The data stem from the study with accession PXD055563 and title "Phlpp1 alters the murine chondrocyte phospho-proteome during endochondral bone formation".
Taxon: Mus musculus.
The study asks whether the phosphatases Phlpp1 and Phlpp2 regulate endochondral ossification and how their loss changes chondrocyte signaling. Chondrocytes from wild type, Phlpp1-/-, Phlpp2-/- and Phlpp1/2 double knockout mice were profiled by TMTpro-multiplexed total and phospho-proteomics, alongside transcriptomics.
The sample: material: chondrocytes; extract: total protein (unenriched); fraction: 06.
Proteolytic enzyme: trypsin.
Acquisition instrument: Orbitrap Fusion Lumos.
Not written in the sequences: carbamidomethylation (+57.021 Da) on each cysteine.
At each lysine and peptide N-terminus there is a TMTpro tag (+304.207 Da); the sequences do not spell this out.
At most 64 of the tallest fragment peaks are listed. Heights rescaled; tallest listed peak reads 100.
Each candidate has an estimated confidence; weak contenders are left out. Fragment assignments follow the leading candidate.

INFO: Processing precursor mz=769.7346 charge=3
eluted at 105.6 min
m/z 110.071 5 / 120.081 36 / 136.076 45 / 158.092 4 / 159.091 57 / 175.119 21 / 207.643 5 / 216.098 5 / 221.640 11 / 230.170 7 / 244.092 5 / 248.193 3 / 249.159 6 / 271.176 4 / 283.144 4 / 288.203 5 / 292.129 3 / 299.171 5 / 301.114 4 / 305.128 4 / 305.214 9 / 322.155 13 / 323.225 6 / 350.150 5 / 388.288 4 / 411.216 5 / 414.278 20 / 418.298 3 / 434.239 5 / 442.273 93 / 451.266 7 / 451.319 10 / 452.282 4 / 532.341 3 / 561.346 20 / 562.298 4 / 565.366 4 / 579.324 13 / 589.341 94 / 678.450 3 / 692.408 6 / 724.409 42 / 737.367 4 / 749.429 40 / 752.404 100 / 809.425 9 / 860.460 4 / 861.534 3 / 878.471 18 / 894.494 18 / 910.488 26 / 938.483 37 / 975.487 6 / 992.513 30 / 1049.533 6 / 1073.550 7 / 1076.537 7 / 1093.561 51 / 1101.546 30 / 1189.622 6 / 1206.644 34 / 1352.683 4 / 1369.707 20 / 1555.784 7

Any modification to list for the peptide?
No, there is none to report.

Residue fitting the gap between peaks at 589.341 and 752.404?
The peaks are 163.063 apart, matching tyrosine (Y) with residue mass 163.063.

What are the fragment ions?
110.071 immonium H | 120.081 immonium F | 136.076 immonium Y | 158.092 y1-NH3 | 159.091 immonium W | 175.119 y1 | 216.098 internal TN | 221.640 b1++ | 244.092 internal NE | 271.176 y2-NH3 | 288.203 y2 | 292.129 internal QY | 299.171 internal GIQ | 301.114 internal NEG | 305.214 whole tag | 322.155 internal YW-CO | 350.150 internal YW | 414.278 a1 | 434.239 y3-NH3 | 442.273 b1 | 451.266 y3 | 561.346 a2 | 562.298 y4-NH3 | 579.324 y4 | 589.341 b2 | 692.408 y5 | 724.409 a3 | 749.429 y6 | 752.404 b3 | 860.460 y7-H2O | 878.471 y7 | 910.488 a4 | 938.483 b4 | 975.487 y8-NH3 | 992.513 y8 | 1073.550 a5 | 1076.537 y9-NH3 | 1093.561 y9 | 1101.546 b5 | 1189.622 y10-NH3 | 1206.644 y10 | 1352.683 y11-NH3 | 1369.707 y11 | 1555.784 y12

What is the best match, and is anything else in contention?
HFYWYLTNEGIQYLR
P(correct): 99%